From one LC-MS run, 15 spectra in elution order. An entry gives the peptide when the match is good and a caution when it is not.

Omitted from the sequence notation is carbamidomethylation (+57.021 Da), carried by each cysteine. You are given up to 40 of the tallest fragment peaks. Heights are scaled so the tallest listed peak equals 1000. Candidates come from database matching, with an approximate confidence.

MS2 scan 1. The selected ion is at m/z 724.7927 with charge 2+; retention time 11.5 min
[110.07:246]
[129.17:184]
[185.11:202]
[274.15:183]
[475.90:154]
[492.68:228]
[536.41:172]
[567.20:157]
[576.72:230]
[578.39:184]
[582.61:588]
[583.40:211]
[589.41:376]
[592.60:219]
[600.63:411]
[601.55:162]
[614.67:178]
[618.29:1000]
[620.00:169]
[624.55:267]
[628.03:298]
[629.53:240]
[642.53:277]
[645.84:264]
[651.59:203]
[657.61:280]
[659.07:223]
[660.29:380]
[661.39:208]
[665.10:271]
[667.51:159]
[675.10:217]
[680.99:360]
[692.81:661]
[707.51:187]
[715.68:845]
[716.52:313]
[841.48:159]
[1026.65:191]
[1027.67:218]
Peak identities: none made
Ranked matches: unknown

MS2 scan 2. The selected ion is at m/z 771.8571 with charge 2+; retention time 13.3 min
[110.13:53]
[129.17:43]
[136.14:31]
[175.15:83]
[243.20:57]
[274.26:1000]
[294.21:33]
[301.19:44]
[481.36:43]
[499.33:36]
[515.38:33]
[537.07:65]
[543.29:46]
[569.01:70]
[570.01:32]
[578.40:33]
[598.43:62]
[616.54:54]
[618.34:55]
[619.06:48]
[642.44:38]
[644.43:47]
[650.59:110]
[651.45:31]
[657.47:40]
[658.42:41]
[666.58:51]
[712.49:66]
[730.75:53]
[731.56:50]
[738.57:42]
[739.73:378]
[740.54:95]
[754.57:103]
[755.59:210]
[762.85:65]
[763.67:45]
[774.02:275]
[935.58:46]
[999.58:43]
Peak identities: 294.21 -> y2 +M(ox)K, 642.44 -> y5 +YNA, 999.58 -> y8 +NKD, 569.01 -> y9^2 +H, 650.59 -> y10^2 +Y, 243.20 -> b2 +LE, 543.29 -> b4 +YH, 657.47 -> b5 +N, 129.17 -> y1-H2O, 515.38 -> a4, 110.13 -> immonium H, 136.14 -> immonium Y
Ranked matches:
- LEYHNKDYNAM(ox)K as its M+1 isotope [99%]
Mods: oxidation on M11; Intensity explained: 16%; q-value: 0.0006; From protein: Uncharacterized protein (TGME49_245450, A0A125YKF9); Protein positions: 51-62; Order not shown by the fragments: L1-E2, K6-D7, Y8-A10, M11-K12

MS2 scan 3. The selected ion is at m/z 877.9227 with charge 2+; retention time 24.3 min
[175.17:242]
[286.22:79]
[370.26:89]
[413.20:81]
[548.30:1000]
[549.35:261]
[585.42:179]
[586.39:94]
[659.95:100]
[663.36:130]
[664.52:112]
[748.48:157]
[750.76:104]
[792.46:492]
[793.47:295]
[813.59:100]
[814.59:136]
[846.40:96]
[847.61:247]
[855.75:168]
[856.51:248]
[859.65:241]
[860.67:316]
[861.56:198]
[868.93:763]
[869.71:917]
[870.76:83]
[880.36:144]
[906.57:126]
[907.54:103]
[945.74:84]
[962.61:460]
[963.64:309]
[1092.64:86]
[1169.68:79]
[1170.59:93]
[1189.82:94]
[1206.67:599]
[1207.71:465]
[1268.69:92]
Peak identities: 175.17 -> y1 +R, 548.30 -> y5, 663.36 -> y6 +D, 792.46 -> y7 +E, 1169.68 -> y10 +YVD, 1268.69 -> y11 +V, 286.22 -> b2 +RE, 585.42 -> b5 +TVV, 748.48 -> b6 +Y, 847.61 -> b7 +V, 962.61 -> b8 +D, 1206.67 -> b10 +ED, 370.26 -> b3-NH3, 549.35 -> y5 iso1, 793.47 -> y7 iso1, 963.64 -> b8 iso1, 1207.71 -> b10 iso1
Ranked matches:
- RETVVYVDEDGSQTR as its M+1 isotope [99%]
Mods: none; Intensity explained: 54%; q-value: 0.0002; From protein: Alveolin domain containing intermediate filament IMC8 (ALV10, A0A125YGA3); Protein positions: 158-172; Order not shown by the fragments: R1-E2, T3-V4, G11-T14

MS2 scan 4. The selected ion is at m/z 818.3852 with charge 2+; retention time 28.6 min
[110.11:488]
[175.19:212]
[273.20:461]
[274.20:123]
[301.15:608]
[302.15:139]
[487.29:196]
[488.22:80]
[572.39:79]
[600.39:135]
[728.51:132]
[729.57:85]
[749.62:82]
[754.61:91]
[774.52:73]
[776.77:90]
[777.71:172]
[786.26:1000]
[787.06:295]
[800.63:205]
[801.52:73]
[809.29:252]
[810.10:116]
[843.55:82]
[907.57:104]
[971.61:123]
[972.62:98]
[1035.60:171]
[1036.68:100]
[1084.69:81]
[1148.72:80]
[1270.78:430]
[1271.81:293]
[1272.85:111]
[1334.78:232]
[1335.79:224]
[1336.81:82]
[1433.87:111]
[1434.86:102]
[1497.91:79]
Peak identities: 175.19 -> y1 +R, 907.57 -> y8, 1035.60 -> y9 +Q, 1148.72 -> y10 +I, 1334.78 -> y12 +GE, 1497.91 -> y13 +Y, 301.15 -> b2 +HY, 487.29 -> b4 +GE, 600.39 -> b5 +I, 728.51 -> b6 +Q, 273.20 -> a2, 572.39 -> a5, 749.62 -> y13^2 or y6, 809.29 -> p-H2O^2, 488.22 -> b4 iso1, 1036.68 -> y9 iso1, 1335.79 -> y12 iso1
Ranked matches:
- HYGEIQSANVM(ox)VDR as its M+1 isotope [99%]
Mods: oxidation on M11; Intensity explained: 42%; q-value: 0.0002; From protein: RNA recognition motif-containing protein (TGME49_264610, S8EZL6); Protein positions: 238-251; Order not shown by the fragments: G3-E4, S7-D13

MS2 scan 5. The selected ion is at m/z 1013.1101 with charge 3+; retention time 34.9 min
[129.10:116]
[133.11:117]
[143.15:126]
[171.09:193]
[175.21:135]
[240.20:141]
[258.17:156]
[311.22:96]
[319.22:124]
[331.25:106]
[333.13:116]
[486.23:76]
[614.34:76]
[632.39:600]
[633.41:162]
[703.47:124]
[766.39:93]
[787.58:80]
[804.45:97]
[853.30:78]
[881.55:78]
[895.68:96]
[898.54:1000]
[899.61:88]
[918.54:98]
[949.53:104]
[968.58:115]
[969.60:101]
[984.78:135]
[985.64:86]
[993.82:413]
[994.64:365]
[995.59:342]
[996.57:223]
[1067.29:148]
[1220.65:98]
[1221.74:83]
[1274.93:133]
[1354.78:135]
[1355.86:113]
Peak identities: 319.22 -> y3 +TAK, 632.39 -> y6 +PSE, 703.47 -> y7 +A, 804.45 -> y8 +T, 918.54 -> y9 +N, 1220.65 -> y12 +SNT, 787.58 -> y15^2 +SHE, 895.68 -> y17^2 +SE, 993.82 -> y19^2 +PV, 1067.29 -> y20^2 +F, 1274.93 -> y24^2, 1354.78 -> y25^2 +C, 171.09 -> b2 +VA, 258.17 -> b3 +S, 331.25 -> b7^2, 129.10 -> y1-H2O, 614.34 -> y6-H2O, 240.20 -> b3-H2O, 311.22 -> b4-H2O, 143.15 -> a2, 633.41 -> y6 iso1, 1221.74 -> y12 iso1
Ranked matches:
- VASACGDENFPVSESHESNTNTAPSETAK as its M+1 isotope [95%]
Mods: only the fixed ones; Intensity explained: 50%; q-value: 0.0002; From protein: Methyltransferase (TGME49_272210, S8F4X6); Protein positions: 832-860; Order not shown by the fragments: V1-A2, G6-D7, E8-N9, P11-V12, S13-E14, S15-E17, S18-T20, P24-E26, T27-K29

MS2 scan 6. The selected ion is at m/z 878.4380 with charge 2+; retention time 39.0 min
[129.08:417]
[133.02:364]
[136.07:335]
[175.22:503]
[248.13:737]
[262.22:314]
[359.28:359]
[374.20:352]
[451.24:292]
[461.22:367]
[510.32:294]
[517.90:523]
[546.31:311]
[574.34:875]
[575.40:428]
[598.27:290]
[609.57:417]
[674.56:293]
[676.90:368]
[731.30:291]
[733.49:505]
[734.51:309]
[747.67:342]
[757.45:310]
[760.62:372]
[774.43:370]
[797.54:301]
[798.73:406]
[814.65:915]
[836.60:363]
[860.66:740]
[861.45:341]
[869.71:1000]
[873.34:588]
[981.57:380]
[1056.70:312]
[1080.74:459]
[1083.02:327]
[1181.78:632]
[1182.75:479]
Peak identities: 248.13 -> y2 +TK, 510.32 -> y4 +YV, 609.57 -> y5 +V, 981.57 -> y8 +EKD, 1080.74 -> y9 +V, 1181.78 -> y10 +T, 733.49 -> y13^2 +NGL, 461.22 -> b4, 574.34 -> b5 +L, 774.43 -> b7 +TV, 133.02 -> a1, 262.22 -> a2, 546.31 -> a5, 136.07 -> immonium Y, 575.40 -> b5 iso1, 1182.75 -> y10 iso1
Ranked matches:
- CENGLTVEKDVYVTK as its M+1 isotope [99%]
Mods: only the fixed ones; Intensity explained: 41%; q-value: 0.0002; From protein: Uncharacterized protein (TGME49_231410, A0A125YYF7); Protein positions: 159-173; Order not shown by the fragments: C1-E2, N3-G4, E8-D10, Y12-V13, T14-K15

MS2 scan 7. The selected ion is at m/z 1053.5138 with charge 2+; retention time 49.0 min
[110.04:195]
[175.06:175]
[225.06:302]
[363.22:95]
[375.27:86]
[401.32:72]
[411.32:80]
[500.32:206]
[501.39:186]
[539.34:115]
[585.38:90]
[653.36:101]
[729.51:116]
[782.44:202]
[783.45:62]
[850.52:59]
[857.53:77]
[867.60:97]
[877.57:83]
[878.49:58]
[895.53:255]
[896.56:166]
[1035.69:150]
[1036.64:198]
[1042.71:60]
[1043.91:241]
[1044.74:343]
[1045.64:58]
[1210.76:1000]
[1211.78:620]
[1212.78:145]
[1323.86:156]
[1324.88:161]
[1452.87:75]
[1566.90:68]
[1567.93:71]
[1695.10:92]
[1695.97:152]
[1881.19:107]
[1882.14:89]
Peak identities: 175.06 -> y1 +R, 375.27 -> y3 +AE, 585.38 -> y5 +PL, 729.51 -> y7 +GS, 857.53 -> y8 +Q, 1042.71 -> y10 +GQ, 1210.76 -> y12 +PA, 1323.86 -> y13 +L, 1452.87 -> y14 +E, 1566.90 -> y15 +N, 1695.10 -> y17 +GA, 1881.19 -> y18 +W, 225.06 -> b2 +HS, 411.32 -> b3 +W, 539.34 -> b5 +GA, 653.36 -> b6 +N, 782.44 -> b7 +E, 895.53 -> b8 +L, 877.57 -> b8-H2O, 867.60 -> a8, 1035.69 -> a10, 1043.91 -> p-H2O^2, 783.45 -> b7 iso1, 896.56 -> b8 iso1, 1211.78 -> y12 iso1, 1324.88 -> y13 iso1, 1567.93 -> y15 iso1, 1882.14 -> y18 iso1
Ranked matches:
- HSWGANELPAGQQGSPLAER as its M+1 isotope [99%]
Mods: none; Intensity explained: 73%; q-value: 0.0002; From protein: Inner membrane complex protein 18 (TGME49_295360, A0A125YNR8); Protein positions: 10-29; Order not shown by the fragments: H1-S2, G4-A5, P9-A10, G11-Q12, G14-S15, P16-L17, A18-E19

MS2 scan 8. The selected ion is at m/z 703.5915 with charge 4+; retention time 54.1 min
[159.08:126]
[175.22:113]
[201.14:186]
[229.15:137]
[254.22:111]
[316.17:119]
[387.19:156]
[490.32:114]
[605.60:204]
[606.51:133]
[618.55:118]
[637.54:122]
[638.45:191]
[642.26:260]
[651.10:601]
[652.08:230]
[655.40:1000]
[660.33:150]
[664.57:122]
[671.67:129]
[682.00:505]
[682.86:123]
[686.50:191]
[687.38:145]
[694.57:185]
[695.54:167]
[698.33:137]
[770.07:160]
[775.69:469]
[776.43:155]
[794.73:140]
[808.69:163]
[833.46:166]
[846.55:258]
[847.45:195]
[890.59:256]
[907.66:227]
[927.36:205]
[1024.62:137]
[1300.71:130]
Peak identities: 175.22 -> y1 +R, 660.33 -> y6, 846.55 -> y8 +AD, 1300.71 -> y12, 651.10 -> y12^2, 686.50 -> y13^2 +A, 808.69 -> y24^3, 159.08 -> b2 +AS, 387.19 -> b4 +LD, 254.22 -> b3-H2O, 775.69 -> y23^3 or y7
Ranked matches:
- ASLDVGASSLHSSLLAPNNEADSHSSSR as its M+2 isotope [90%]
Mods: none; Intensity explained: 29%; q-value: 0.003; From protein: Transmembrane protein (TGME49_222400, S8GJP5); Protein positions: 354-381; Order not shown by the fragments: A1-S2, L3-D4, V5-L15, P17-E20, A21-D22, S23-S27

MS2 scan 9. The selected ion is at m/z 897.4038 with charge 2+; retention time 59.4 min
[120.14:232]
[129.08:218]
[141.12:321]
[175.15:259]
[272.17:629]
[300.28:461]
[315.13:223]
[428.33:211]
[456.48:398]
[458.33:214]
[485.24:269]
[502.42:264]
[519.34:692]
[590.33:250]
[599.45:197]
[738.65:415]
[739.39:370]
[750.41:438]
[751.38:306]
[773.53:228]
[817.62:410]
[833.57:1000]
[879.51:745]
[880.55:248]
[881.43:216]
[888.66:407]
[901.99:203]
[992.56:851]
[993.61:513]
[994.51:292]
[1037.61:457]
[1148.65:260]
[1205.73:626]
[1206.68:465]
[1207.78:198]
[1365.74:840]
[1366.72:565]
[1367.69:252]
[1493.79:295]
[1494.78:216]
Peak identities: 175.15 -> y1 +R, 519.34 -> y4 +PCS, 590.33 -> y5 +A, 750.41 -> y6 +C, 879.51 -> y7 +E, 992.56 -> y8 +L, 1148.65 -> y10 +GV, 1205.73 -> y11 +G, 1365.74 -> y12 +C, 1493.79 -> y13 +Q, 300.28 -> b2 +LW, 428.33 -> b3 +Q, 502.42 -> y4-NH3, 272.17 -> a2, 773.53 -> a7, 880.55 -> y7 iso1, 993.61 -> y8 iso1, 1206.68 -> y11 iso1, 1366.72 -> y12 iso1, 1494.78 -> y13 iso1
Ranked matches:
- LWQCGGVLECAPCSR as its M+1 isotope [99%]
Mods: only the fixed ones; Intensity explained: 58%; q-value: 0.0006; From protein: Glycosyl transferase (TGME49_318730, A0A125YMZ8); Protein positions: 397-411; Order not shown by the fragments: L1-W2, G6-V7, P12-S14

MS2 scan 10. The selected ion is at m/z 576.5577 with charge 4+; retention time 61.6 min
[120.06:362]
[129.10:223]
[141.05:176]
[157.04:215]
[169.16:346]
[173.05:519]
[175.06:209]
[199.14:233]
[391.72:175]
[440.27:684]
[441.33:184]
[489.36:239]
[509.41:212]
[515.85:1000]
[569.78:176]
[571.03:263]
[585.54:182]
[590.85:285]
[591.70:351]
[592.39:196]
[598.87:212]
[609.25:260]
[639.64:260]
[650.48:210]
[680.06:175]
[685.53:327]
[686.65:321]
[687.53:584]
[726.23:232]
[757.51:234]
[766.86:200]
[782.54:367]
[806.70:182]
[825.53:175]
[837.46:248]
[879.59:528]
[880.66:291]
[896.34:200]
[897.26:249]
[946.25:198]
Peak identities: 175.06 -> y1 +R, 489.36 -> y4 +EGK, 685.53 -> y6 +PV, 782.54 -> y7 +P, 391.72 -> y7^2, 879.59 -> y8 +P, 440.27 -> y8^2, 726.23 -> y13^2, 946.25 -> y17^2, 687.53 -> y19^3 +PA, 173.05 -> b2 +DG, 590.85 -> b12^2, 880.66 -> y8 iso1
Ranked matches:
- DGAPAVDLLQEAKDPPPVEGKR as its M+1 isotope [99%]
Mods: none; Intensity explained: 40%; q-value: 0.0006; From protein: Nicotinate phosphoribosyltransferase (TGME49_208530, A0A125YMB6); Protein positions: 475-496; Order not shown by the fragments: D1-G2, P4-A5, V6-L9, Q10-A12, K13-D14, P17-V18, E19-K21

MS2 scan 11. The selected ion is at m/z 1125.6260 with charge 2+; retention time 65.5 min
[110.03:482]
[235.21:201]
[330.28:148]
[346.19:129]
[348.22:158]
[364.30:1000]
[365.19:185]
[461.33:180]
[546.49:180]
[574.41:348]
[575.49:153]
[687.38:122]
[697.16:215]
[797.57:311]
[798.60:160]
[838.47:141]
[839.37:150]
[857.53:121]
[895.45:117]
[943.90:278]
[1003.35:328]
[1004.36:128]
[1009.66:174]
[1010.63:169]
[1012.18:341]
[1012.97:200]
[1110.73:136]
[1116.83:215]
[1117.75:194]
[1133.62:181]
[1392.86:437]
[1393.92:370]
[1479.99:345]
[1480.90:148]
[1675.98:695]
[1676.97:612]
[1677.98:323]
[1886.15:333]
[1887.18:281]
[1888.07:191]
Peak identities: 797.57 -> y8, 1009.66 -> y10 +PD, 1392.86 -> y14, 697.16 -> y14^2, 1479.99 -> y15 +S, 1675.98 -> y17 +PV, 838.47 -> y17^2, 1886.15 -> y19 +PL, 943.90 -> y19^2, 1012.18 -> y20^2 +H, 364.30 -> b3 +LLH, 461.33 -> b4 +P, 574.41 -> b5 +L, 857.53 -> b8 +PVS, 1003.35 -> y20-H2O^2, 346.19 -> b3-H2O, 546.49 -> a5, 895.45 -> y18^2 or y9-NH3, 110.03 -> immonium H, 365.19 -> b3 iso1, 575.49 -> b5 iso1, 798.60 -> y8 iso1, 1393.92 -> y14 iso1, 1480.90 -> y15 iso1, 1676.97 -> y17 iso1, 1887.18 -> y19 iso1
Ranked matches:
- LLHPLPVSPQASPDAAALQAPR as its M+1 isotope [90%]
Mods: none; Intensity explained: 76%; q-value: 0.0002; From protein: NUP210 Ig-like domain-containing protein (TGME49_297745, S8GJZ6); Protein positions: 1154-1175; Order not shown by the fragments: P6-V7, P9-S12, P13-D14, A15-R22

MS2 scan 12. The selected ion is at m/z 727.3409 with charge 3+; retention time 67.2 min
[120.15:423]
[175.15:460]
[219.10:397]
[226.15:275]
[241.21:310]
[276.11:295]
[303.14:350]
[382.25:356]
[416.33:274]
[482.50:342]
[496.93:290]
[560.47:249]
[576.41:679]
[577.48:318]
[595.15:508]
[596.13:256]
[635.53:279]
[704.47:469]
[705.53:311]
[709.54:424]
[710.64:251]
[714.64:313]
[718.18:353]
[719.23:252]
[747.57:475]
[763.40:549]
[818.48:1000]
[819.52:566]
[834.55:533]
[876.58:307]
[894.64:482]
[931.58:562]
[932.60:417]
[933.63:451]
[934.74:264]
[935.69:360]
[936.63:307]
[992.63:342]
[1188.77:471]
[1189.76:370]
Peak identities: 175.15 -> y1 +R, 303.14 -> y2 +Q, 416.33 -> y3 +I, 576.41 -> y4 +C, 704.47 -> y5 +Q, 818.48 -> y6 +N, 931.58 -> y7 +L, 595.15 -> y9^2 +EE, 219.10 -> b2 +AF, 276.11 -> b3 +G, 635.53 -> b6 +ACQ, 763.40 -> b7 +Q, 876.58 -> b8 +L, 560.47 -> b10^2 +NE, 120.15 -> immonium F, 577.48 -> y4 iso1, 819.52 -> y6 iso1, 932.60 -> y7 iso1
Ranked matches:
- AFGACQQLNEELNQCIQR as its M+1 isotope [99%]
Mods: only the fixed ones; Intensity explained: 51%; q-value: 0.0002; From protein: CHCH domain-containing protein (TGME49_213940, S8F934); Protein positions: 107-124; Order not shown by the fragments: A1-F2, A4-Q6

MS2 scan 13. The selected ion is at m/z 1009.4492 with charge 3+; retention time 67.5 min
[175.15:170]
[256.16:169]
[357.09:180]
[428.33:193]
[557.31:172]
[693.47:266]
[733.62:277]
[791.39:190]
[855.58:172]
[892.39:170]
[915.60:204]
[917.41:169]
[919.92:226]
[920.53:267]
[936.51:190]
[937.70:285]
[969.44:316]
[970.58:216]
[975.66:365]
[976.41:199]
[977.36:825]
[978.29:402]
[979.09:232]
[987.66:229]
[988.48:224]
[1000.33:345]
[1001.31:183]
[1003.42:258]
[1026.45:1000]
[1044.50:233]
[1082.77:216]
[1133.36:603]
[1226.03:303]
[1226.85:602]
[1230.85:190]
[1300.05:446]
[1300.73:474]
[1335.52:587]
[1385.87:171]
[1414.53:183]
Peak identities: 175.15 -> y1 +R, 791.39 -> y13^2, 920.53 -> y15^2 +EE, 1026.45 -> y17^2 +PD, 1082.77 -> y18^2 +L, 1133.36 -> y19^2 +T, 1226.85 -> y21^2 +GE, 1300.05 -> y22^2 +F, 1335.52 -> y23^2 +A, 1385.87 -> y24^2 +T, 1414.53 -> y25^2 +G, 256.16 -> b3 +TPG, 357.09 -> b4 +T, 975.66 -> b10, 557.31 -> b6-H2O, 428.33 -> b5 or y4-NH3, 1044.50 -> y9-NH3 or a11, 1003.42 -> p-H2O^3
Ranked matches:
- TPGTAFGETLPDEEDIQ(deam)YEEQDDRGGR [40%]
- TPGTAFGETLPDEEDIQYEEQ(deam)DDRGGR [35%]
- TPGTAFGETLPDEEDIQYEEQDDRGGR as its M+1 isotope [15%]
From protein: Uncharacterized protein (TGME49_221370, S8FE04); Protein positions: 161-187

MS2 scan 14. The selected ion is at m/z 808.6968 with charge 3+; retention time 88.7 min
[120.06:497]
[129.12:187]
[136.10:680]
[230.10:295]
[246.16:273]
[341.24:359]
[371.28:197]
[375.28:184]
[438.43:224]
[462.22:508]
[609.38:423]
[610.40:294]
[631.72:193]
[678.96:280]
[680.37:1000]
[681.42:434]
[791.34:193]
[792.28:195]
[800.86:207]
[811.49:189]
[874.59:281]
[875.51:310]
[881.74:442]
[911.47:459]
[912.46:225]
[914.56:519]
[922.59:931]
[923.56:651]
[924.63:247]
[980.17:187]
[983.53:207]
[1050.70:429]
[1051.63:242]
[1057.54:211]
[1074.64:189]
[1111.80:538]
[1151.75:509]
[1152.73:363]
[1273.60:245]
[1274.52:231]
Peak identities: 246.16 -> y2 +AR, 375.28 -> y3 +E, 462.22 -> y4 +S, 609.38 -> y5 +F, 680.37 -> y6 +A, 922.59 -> y8 +LE, 1050.70 -> y9 +Q, 1151.75 -> y10 +T, 980.17 -> y18^2, 911.47 -> b9, 1074.64 -> b10 +Y, 1273.60 -> b12 +AQ, 791.34 -> y7-H2O, 1057.54 -> b10-NH3, 678.96 -> b13-H2O^2, 631.72 -> y11-H2O^2 or y11-NH3^2, 120.06 -> immonium F, 136.10 -> immonium Y, 681.42 -> y6 iso1, 912.46 -> b9 iso1, 923.56 -> y8 iso1, 1051.63 -> y9 iso1, 1152.73 -> y10 iso1, 1274.52 -> b12 iso1
Ranked matches:
- FGFNSN(deam)GADYAQTQLEAFSEAR [80%]
- FGFN(deam)SNGADYAQTQLEAFSEAR [10%]
From protein: Dihydroorotate dehydrogenase (quinone), mitochondrial (TGME49_210790, A0A125YJK1); Protein positions: 299-320

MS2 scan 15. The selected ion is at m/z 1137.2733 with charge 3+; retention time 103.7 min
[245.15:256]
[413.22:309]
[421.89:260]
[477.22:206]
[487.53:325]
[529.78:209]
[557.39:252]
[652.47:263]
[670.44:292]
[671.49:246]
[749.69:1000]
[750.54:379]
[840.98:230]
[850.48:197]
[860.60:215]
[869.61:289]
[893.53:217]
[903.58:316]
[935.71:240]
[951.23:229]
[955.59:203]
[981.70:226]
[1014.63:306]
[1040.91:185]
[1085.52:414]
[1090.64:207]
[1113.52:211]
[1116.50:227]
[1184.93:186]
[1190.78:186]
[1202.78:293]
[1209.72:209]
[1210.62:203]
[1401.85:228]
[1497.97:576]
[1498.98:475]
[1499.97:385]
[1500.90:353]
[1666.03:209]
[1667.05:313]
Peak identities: 1190.78 -> y11, 652.47 -> y12^2 +L, 1497.97 -> y14 +PP, 749.69 -> y14^2, 1666.03 -> y16 +PA, 860.60 -> b9, 487.53 -> b10^2 +L, 1202.78 -> b13 +ASA, 1209.72 -> y24-H2O^2, 955.59 -> y18^2 or b10-H2O, 1498.98 -> y14 iso1
Ranked matches:
- HPSAPALSVLASAPSLPM(ox)PAPPLLEVSPFQSGAR as its M+1 isotope [85%]
Mods: oxidation on M18; Intensity explained: 34%; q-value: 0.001; From protein: Vacuolar transporter chaperone complex subunit 2 (vtc2, A0A125YS36); Protein positions: 942-975; Order not shown by the fragments: H1-V9, A11-A13, P14-M18, P19-A20, L24-R34

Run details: The sample was prepared from Toxoplasma gondii. Cryo-EM structures of the Toxoplasma gondii conoid complexes were determined and conoid proteins identified. Proteomics of isolated conoid preparations (gel-separated, pooled sections) supported protein identification; a single run is deposited. The digesting enzyme was trypsin. The spectra were recorded on Orbitrap Eclipse. Fragment masses are of low resolution, good to about 0.5 m/z.